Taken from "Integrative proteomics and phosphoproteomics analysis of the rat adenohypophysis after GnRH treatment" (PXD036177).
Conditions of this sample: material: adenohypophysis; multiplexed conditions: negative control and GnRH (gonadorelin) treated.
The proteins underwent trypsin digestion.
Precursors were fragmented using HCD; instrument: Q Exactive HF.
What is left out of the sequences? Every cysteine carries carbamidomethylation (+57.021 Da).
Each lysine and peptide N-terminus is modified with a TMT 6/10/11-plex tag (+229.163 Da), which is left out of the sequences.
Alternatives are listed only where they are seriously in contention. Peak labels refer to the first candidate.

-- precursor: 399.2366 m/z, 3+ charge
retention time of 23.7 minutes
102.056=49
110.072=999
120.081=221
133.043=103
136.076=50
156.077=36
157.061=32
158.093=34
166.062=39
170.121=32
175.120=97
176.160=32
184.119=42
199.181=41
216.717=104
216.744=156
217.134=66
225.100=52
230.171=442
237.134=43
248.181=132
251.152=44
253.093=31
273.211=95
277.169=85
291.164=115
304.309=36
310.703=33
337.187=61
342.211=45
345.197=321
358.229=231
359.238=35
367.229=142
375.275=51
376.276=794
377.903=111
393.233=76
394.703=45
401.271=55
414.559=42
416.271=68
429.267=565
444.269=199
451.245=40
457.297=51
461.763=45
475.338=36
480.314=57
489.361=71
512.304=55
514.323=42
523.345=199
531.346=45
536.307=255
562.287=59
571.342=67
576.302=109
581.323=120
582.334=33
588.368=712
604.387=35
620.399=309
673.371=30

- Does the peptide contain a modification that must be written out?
  No reportable modification.

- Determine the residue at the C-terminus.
  Lysine, i.e. K.

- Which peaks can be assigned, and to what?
  376.276 = y1 +K; 489.361 = y2 +L; 620.399 = y3 +M; 310.703 = y3 2+; 251.152 = y4 3+ +M; 358.229 = b2 +AG; 576.302 = b4 +SM; 273.211 = a1; 393.233 = prec-H2O 3+; 230.171 = cleaved tag

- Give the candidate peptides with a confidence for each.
  #1 AGSMMLK, probability 90%